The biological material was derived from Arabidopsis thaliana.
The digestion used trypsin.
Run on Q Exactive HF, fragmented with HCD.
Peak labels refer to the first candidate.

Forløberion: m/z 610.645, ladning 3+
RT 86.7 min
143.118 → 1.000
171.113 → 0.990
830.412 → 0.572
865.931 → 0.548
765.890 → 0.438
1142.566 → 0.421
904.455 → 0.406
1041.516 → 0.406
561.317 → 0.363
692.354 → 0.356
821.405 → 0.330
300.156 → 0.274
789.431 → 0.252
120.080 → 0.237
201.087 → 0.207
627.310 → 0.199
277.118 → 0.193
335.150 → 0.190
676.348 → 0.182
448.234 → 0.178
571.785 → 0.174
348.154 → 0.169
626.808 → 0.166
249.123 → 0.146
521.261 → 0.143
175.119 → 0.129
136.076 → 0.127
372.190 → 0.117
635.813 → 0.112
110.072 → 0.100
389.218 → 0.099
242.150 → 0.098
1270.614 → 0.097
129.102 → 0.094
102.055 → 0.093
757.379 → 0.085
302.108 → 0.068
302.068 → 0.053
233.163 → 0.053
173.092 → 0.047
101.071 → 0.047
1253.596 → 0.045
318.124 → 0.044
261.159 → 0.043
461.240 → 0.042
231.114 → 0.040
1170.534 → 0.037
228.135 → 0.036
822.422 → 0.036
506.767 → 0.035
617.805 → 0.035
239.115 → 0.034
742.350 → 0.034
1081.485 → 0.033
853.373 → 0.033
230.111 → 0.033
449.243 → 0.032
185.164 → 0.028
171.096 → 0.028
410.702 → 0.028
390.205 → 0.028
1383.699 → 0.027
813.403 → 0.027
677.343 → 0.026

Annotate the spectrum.
175.119 y1+ +R
335.150 y2+ +C[+57.0215]
448.234 y3+ +I
561.317 y4+ +L
676.348 y5+ +D
789.431 y6+ +L
904.455 y7+ +D
1142.566 y9+ +TH
571.785 y9++
1270.614 y10+ +Q
635.813 y10++
1383.699 y11+ +L
692.354 y11++
765.890 y12++ +F
830.412 y13++ +E
865.931 y14++ +A
171.113 b2+ +VA
300.156 b3+ +E
318.124 y2-NH3+
1253.596 y10-NH3+
757.379 y12-NH3++
821.405 y13-H2O++
143.118 a2+
173.092 internal AE-CO
201.087 internal AE
230.111 internal QT
233.163 internal FL-CO
239.115 internal TH
242.150 internal LQ
249.123 internal EF-CO
261.159 internal FL
277.118 internal EF
348.154 internal AEF
372.190 internal EFL-H2O
389.218 internal FLQ
390.205 internal EFL
461.240 internal AEFL
101.071 immonium Q
102.055 immonium E
110.072 immonium H
120.080 immonium F

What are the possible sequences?
* VAEFLQTHDLDLIC[+57.0215]R (0.99)

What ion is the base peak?
Ion: a2+. m/z: 143.118. Corresponds to the first 2 residues (VA), charge 1+, minus CO.